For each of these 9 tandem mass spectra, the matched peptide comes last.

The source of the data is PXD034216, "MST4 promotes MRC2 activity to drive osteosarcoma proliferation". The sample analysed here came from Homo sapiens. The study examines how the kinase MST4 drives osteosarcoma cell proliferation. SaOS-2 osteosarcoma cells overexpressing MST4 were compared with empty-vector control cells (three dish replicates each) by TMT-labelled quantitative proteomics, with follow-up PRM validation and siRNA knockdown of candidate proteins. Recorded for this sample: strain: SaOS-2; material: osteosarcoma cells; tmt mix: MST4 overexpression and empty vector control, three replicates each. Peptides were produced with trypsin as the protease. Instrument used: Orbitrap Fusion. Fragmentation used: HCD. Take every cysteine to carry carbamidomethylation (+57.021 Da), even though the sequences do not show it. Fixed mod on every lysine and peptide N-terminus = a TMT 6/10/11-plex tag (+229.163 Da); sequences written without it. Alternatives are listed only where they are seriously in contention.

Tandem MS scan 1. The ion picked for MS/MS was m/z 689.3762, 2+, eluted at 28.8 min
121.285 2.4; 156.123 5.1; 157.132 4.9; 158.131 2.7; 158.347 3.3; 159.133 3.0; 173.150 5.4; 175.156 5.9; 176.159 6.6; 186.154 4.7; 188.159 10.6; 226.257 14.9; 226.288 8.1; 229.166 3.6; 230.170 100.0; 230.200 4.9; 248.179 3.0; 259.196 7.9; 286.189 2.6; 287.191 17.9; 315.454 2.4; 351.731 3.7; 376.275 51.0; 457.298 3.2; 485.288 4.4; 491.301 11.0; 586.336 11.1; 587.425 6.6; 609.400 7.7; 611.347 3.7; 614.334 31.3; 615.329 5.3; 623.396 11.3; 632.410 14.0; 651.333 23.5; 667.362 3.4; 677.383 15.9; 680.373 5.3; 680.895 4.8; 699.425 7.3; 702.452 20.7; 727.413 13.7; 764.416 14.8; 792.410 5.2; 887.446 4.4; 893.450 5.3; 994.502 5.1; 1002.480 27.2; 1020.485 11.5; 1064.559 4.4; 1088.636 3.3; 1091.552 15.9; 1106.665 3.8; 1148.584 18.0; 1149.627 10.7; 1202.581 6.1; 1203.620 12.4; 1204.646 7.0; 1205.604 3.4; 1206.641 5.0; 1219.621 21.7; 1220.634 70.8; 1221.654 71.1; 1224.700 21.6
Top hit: GPTEICDK
Confidence: 99%
Bond coverage: 7 of 7
Residues whose order the peaks leave open: none
Identified fragments: 230.170 = intact tag; 376.275 = y1; 614.334 = b4; 1002.480 = b7; 651.333 = y3; 287.191 = b1; 1091.552 = y7; 764.416 = y4; 727.413 = b5; 586.336 = a4; 491.301 = y2; 259.196 = a1; 699.425 = a5; 680.373 = parent-H2O²⁺; 893.450 = y5; 994.502 = y6; 887.446 = b6; 485.288 = b3; 457.298 = a3

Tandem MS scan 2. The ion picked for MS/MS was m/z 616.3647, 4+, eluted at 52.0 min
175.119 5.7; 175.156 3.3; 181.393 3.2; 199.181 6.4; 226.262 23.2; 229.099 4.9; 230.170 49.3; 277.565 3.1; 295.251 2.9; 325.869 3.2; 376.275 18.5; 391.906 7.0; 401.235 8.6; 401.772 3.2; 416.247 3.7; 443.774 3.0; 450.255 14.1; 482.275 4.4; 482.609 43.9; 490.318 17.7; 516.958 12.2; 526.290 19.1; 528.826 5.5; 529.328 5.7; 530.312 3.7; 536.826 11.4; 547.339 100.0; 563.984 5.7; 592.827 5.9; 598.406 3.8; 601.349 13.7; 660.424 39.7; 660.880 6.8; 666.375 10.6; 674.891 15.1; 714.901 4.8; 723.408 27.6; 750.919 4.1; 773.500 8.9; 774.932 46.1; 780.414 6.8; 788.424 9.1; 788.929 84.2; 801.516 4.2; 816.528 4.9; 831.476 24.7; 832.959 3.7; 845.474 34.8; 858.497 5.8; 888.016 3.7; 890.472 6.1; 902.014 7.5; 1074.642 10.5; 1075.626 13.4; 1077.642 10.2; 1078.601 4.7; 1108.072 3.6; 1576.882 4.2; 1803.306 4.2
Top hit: VKDRDEFPMILIGNK
Confidence: 99%
Bond coverage: 11 of 14
Residues whose order the peaks leave open: V1-D3, R4-D5
Identified fragments: 547.339 = y3; 788.929 = b9²⁺; 230.170 = intact tag; 482.609 = b8³⁺; 660.424 = y4; 845.474 = b10²⁺; 723.408 = b8²⁺; 526.290 = b9³⁺; 376.275 = y1; 490.318 = y2; 674.891 = b7²⁺; 450.255 = b7³⁺; 601.349 = b6²⁺; 536.826 = b5²⁺; 666.375 = b7-NH3²⁺; 773.500 = y5; 401.235 = b6³⁺; 902.014 = b11²⁺; 780.414 = b9-NH3²⁺; 563.984 = b10³⁺; 529.328 = y3-H2O; 229.099 = internal PM; 714.901 = b8-NH3²⁺; 801.516 = b3; 530.312 = y3-NH3

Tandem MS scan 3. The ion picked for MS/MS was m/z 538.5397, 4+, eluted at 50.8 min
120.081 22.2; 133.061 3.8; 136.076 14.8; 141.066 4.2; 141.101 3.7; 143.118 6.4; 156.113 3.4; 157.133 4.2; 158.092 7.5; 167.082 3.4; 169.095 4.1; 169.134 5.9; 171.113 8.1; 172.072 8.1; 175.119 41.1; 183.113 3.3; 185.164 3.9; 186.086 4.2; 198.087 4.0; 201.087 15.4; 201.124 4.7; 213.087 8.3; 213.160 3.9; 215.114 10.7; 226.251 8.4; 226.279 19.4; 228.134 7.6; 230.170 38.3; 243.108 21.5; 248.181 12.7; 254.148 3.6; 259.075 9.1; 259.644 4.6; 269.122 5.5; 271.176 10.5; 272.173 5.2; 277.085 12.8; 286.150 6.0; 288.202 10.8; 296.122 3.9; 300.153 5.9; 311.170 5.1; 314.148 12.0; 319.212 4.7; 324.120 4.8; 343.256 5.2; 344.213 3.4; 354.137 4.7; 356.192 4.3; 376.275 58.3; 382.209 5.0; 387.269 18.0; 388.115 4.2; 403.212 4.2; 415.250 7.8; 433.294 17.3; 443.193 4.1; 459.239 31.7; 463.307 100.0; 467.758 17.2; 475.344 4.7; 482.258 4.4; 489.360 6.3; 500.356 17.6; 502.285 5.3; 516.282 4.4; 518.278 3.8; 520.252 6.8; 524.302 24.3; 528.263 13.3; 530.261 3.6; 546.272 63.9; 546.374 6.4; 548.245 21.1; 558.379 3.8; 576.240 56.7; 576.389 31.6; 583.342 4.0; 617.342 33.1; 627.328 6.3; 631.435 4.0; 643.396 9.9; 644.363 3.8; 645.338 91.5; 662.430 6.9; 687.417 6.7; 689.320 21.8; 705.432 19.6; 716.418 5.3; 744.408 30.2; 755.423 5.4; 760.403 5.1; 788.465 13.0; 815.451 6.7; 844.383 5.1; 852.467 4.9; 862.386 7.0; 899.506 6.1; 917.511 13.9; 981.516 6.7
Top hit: NDSVVAGGGAIEM[Oxidation]ELSK
Confidence: 99%
Bond coverage: 12 of 16
Residues whose order the peaks leave open: G7-I11
Identified fragments: 463.307 = y2; 645.338 = b4; 546.272 = b3; 376.275 = y1; 230.170 = intact tag; 617.342 = a4; 459.239 = b2; 576.389 = y3; 744.408 = b5; 243.108 = internal AGGG; 705.432 = y4; 917.511 = y6-CH4SO; 528.263 = b3-H2O; 788.465 = y5-CH4SO; 172.072 = internal GGG; 228.134 = internal VAG; 815.451 = b6; 981.516 = y6; 687.417 = y4-H2O; 627.328 = b4-H2O; 716.418 = a5; 852.467 = y5; 482.258 = y6-H2O²⁺; 186.086 = internal AGG; 558.379 = y3-H2O; 518.278 = a3; 344.213 = b1

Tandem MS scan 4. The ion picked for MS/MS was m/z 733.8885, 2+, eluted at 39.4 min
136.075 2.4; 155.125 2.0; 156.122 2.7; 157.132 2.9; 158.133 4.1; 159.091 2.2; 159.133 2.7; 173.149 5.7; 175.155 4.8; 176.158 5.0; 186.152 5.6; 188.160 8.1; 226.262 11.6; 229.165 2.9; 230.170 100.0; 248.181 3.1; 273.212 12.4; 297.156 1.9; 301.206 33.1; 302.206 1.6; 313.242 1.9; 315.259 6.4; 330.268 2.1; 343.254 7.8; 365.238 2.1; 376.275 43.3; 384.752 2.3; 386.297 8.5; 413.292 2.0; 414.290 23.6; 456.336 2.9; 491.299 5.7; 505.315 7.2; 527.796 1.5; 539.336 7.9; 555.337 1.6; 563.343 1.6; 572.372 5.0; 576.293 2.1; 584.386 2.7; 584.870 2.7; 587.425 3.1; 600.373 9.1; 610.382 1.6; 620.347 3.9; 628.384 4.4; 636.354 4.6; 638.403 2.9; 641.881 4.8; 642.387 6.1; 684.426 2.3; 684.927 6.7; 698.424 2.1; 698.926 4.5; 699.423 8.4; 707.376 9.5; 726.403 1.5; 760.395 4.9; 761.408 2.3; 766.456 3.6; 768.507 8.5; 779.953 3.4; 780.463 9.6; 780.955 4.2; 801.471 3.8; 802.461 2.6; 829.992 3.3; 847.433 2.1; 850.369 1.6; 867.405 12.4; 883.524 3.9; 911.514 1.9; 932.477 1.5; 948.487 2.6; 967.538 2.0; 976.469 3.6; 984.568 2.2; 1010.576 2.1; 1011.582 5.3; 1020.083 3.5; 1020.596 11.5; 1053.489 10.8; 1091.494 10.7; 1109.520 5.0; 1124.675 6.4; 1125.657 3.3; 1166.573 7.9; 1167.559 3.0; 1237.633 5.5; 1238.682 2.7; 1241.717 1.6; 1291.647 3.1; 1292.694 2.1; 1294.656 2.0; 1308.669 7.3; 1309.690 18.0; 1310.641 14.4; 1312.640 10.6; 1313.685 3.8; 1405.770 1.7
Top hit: ALWCSEDK
Confidence: 99%
Bond coverage: 7 of 7
Residues whose order the peaks leave open: none
Identified fragments: 230.170 = intact tag; 376.275 = y1; 301.206 = b1; 414.290 = b2; 867.405 = y5; 273.212 = a1; 1053.489 = y6; 1091.494 = b7; 707.376 = y4; 600.373 = b3; 386.297 = a2; 1166.573 = y7; 491.299 = y2; 572.372 = a3; 760.395 = b4; 620.347 = y3; 976.469 = b6; 159.091 = Imm-W; 847.433 = b5; 850.369 = y5-NH3

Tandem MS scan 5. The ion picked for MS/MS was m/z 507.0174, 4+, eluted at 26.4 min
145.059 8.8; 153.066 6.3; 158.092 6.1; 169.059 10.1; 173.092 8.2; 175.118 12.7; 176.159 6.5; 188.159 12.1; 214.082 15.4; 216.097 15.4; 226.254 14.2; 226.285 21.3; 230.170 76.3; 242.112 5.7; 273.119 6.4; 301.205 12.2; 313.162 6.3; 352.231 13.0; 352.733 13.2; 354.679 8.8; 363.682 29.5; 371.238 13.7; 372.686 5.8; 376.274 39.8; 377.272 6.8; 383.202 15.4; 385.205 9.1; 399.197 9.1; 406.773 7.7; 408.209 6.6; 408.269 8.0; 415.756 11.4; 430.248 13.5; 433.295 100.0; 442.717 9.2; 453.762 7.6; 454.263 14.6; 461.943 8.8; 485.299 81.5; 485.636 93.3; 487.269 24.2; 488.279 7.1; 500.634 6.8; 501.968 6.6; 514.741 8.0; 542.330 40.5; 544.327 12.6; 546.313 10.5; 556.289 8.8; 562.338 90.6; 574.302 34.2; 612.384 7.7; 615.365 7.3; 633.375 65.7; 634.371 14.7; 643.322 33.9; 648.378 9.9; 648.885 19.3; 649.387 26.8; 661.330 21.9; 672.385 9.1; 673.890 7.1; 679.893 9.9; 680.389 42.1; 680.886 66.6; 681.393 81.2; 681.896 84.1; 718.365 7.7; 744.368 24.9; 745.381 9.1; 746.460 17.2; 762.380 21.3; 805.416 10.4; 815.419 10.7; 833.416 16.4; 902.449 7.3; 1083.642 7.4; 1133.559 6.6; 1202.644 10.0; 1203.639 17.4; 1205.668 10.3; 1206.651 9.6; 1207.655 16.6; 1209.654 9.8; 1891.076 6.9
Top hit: AEGSSTASSGSQLAEGK
Confidence: 99%
Bond coverage: 12 of 16
Residues whose order the peaks leave open: S8-Q12
Identified fragments: 433.295 = y2; 562.338 = y3; 230.170 = intact tag; 633.375 = y4; 376.274 = y1; 574.302 = b4; 643.322 = b5-H2O; 744.368 = b6-H2O; 487.269 = b3; 661.330 = b5; 762.380 = b6; 746.460 = y5; 833.416 = b7; 430.248 = b2; 544.327 = y3-H2O; 301.205 = b1; 805.416 = a7; 556.289 = b4-H2O; 615.365 = y4-H2O; 273.119 = internal GSQ

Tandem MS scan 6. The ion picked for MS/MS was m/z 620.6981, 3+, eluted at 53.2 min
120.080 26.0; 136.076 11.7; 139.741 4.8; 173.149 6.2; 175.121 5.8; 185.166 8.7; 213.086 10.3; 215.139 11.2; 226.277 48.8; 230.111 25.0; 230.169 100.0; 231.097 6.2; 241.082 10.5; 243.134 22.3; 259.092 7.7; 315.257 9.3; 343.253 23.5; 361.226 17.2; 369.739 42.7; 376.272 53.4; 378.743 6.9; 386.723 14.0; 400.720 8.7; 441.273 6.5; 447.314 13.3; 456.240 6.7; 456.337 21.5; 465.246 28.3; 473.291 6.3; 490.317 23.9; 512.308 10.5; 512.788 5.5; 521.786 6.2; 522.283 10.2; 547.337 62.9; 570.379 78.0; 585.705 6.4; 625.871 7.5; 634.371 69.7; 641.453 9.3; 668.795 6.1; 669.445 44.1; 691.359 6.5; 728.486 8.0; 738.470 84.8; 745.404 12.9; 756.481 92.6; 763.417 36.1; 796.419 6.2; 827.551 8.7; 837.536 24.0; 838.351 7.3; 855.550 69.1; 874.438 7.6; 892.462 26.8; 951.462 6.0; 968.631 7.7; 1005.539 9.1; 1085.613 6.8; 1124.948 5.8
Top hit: ILNVSVIEESGNK
Confidence: 99%
Bond coverage: 12 of 12
Residues whose order the peaks leave open: none
Identified fragments: 230.169 = intact tag; 756.481 = b5; 738.470 = b5-H2O; 570.379 = b3; 634.371 = y4; 855.550 = b6; 547.337 = y3; 376.272 = y1; 669.445 = b4; 763.417 = y5; 892.462 = y6; 837.536 = b6-H2O; 490.317 = y2; 343.253 = b1; 243.134 = internal IE; 456.337 = b2; 745.404 = y5-H2O; 215.139 = internal IE-CO; 241.082 = internal EE-H2O; 641.453 = a4; 315.257 = a1; 1005.539 = y7; 827.551 = a6; 728.486 = a5; 968.631 = b7; 259.092 = internal EE; 874.438 = y6-H2O; 473.291 = y2-NH3; 231.097 = internal EE-CO

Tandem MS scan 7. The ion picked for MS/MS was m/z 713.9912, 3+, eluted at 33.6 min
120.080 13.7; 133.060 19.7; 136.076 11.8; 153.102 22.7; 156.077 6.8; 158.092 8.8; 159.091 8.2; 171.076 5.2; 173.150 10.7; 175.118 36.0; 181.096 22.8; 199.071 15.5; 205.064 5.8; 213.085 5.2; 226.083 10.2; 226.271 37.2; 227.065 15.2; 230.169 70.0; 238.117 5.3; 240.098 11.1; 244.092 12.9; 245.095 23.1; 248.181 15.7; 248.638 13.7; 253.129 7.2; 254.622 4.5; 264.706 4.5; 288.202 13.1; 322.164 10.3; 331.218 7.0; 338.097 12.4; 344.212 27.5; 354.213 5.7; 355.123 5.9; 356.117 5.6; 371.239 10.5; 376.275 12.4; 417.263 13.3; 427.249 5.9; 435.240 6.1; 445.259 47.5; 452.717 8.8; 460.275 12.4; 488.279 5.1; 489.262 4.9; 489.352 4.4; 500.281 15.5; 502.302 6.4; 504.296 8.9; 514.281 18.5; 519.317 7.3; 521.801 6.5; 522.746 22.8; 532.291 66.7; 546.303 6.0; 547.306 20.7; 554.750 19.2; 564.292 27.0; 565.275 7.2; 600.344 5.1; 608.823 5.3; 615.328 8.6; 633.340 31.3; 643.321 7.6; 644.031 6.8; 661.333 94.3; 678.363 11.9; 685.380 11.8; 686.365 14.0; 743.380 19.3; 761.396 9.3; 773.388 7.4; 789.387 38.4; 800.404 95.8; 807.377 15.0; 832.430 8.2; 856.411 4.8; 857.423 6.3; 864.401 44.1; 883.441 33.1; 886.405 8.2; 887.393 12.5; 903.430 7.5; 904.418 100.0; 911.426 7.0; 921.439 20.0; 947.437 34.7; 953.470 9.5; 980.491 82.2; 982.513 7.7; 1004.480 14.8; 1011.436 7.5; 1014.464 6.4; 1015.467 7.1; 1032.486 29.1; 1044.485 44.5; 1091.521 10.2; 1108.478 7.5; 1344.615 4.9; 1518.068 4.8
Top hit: NTSEQDQPM[Oxidation]GGWEM[Oxidation]IR
Confidence: 99%
Bond coverage: 13 of 15
Residues whose order the peaks leave open: G11-E13
Identified fragments: 904.418 = b6; 800.404 = y7-CH4SO; 661.333 = b4; 230.169 = intact tag; 532.291 = b3; 445.259 = b2; 1044.485 = y9-CH4SO; 864.401 = y7; 789.387 = b5; 175.118 = y1; 947.437 = y8-CH4SO; 633.340 = a4; 344.212 = b1; 522.746 = y9-CH4SO²⁺; 743.380 = y6-CH4SO; 554.750 = y9²⁺; 514.281 = b3-H2O; 500.281 = y4-CH4SO; 807.377 = y6; 417.263 = a2; 288.202 = y2; 887.393 = b6-NH3; 371.239 = y3-CH4SO; 761.396 = a5; 504.296 = a3; 158.092 = y1-NH3; 159.091 = Imm-W; 886.405 = b6-H2O; 643.321 = b4-H2O; 1108.478 = y9; 1011.436 = y8; 1015.467 = b7-H2O M+1; 1014.464 = b7-H2O; 435.240 = y3; 427.249 = b2-H2O

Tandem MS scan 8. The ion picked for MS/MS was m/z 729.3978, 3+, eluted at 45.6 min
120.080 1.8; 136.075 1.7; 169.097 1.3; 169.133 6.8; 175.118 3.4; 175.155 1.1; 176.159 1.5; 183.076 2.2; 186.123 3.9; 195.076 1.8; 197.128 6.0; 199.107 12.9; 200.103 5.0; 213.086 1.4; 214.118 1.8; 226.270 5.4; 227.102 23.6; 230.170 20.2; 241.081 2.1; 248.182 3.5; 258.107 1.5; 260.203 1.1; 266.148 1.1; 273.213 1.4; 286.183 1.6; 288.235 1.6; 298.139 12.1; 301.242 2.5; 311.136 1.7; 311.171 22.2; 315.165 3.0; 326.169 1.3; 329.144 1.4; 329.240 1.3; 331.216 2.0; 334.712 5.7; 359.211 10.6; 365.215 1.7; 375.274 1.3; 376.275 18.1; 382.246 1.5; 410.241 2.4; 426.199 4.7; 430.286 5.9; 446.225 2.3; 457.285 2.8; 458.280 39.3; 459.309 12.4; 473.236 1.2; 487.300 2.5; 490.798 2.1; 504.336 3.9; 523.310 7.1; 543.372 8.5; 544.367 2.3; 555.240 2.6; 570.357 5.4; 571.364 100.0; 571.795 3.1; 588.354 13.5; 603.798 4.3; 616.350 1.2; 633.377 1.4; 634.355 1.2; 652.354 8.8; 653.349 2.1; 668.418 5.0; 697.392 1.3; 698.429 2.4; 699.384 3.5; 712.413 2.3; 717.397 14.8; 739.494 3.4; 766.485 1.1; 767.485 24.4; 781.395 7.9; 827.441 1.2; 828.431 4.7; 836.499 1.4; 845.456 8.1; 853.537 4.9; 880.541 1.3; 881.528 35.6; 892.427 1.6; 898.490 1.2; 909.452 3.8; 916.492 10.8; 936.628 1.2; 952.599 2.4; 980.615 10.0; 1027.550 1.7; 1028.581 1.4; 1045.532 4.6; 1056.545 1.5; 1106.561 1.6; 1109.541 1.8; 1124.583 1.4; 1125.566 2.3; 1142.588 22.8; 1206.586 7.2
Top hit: EVIPVNVPEAQEEM[Oxidation]K
Confidence: 99%
Bond coverage: 13 of 14
Residues whose order the peaks leave open: E9-A10
Identified fragments: 571.364 = b3; 458.280 = b2; 881.528 = b6; 767.485 = b5; 227.102 = internal PE; 1142.588 = y8-CH4SO; 311.171 = internal PVN; 230.170 = intact tag; 376.275 = y1; 717.397 = y4-CH4SO; 588.354 = y3-CH4SO; 199.107 = internal PE-CO; 459.309 = y2-CH4SO; 298.139 = internal PEA; 916.492 = y6-CH4SO; 359.211 = b1; 652.354 = y3; 543.372 = a3; 845.456 = y5-CH4SO; 781.395 = y4; 1206.586 = y8; 523.310 = y2; 169.133 = internal PV-CO; 197.128 = internal PV; 430.286 = a2; 668.418 = b4; 200.103 = internal AQ; 853.537 = a6; 426.199 = internal PEAQ; 1045.532 = y7-CH4SO; 603.798 = y8²⁺; 186.123 = internal VN-CO; 909.452 = y5; 739.494 = a5; 571.795 = y8-CH4SO²⁺; 555.240 = internal PEAQE; 410.241 = internal PVNV; 446.225 = y5-H2O²⁺; 331.216 = a1; 1109.541 = y7; 214.118 = internal VN; 311.136 = internal EAQ-H2O; 892.427 = y5-NH3; 258.107 = internal QE; 329.144 = internal EAQ; 326.169 = internal VPE

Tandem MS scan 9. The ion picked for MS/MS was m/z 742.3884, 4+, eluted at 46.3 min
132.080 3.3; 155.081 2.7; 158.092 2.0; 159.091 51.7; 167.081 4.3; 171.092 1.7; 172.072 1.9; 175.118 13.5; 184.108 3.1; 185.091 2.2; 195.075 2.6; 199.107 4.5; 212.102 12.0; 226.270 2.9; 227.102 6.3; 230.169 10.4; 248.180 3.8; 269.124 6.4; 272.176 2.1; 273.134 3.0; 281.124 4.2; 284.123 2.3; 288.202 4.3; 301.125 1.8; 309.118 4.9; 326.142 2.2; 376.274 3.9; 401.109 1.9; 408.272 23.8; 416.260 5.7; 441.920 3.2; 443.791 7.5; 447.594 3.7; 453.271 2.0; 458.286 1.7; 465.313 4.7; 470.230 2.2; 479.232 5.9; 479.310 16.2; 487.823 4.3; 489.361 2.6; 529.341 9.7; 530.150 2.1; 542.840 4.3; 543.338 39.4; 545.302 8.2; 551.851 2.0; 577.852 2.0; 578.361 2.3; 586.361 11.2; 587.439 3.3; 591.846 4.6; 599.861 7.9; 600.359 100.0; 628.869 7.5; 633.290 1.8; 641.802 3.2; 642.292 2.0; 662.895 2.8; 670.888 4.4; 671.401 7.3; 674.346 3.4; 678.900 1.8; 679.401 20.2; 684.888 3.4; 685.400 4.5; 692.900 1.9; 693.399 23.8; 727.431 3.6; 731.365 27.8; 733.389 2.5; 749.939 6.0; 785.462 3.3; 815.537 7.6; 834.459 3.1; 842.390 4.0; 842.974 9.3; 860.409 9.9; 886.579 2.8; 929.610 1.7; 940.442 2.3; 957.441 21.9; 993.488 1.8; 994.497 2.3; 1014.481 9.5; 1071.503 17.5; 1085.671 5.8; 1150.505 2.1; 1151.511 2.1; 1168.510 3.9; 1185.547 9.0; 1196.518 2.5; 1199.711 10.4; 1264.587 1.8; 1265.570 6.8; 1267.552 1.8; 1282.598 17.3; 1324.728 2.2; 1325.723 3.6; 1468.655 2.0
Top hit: KIDAAQNWLADPNGGPEGEEQIR
Confidence: 99%
Bond coverage: 20 of 22
Residues whose order the peaks leave open: K1-D3
Identified fragments: 600.359 = b7²⁺; 159.091 = Imm-W; 543.338 = b6²⁺; 731.365 = y6; 408.272 = b3²⁺; 693.399 = b8²⁺; 1071.503 = y10; 1282.598 = y12; 479.310 = b5²⁺; 175.118 = y1; 212.102 = internal PN; 1199.711 = b7; 230.169 = intact tag; 860.409 = y7; 1014.481 = y9; 842.974 = b11²⁺; 1185.547 = y11; 545.302 = y4; 815.537 = b3; 443.791 = b4²⁺; 1265.570 = y12-NH3; 269.124 = internal PNG; 227.102 = internal PE; 749.939 = b9²⁺; 479.232 = y8²⁺; 1085.671 = b6; 416.260 = y3; 591.846 = b7-NH3²⁺; 199.107 = internal PE-CO; 288.202 = y2; 842.390 = y7-H2O; 1168.510 = y11-NH3; 674.346 = y5; 684.888 = b8-NH3²⁺; 785.462 = b10²⁺; 641.802 = y12²⁺; 834.459 = b11-NH3²⁺; 184.108 = internal PN-CO; 886.579 = b4; 155.081 = internal GP; 940.442 = y8-NH3; 284.123 = internal ADP; 470.230 = y8-H2O²⁺; 1468.655 = y14; 158.092 = y1-NH3; 172.072 = internal NG; 633.290 = y12-NH3²⁺; 1264.587 = y12-H2O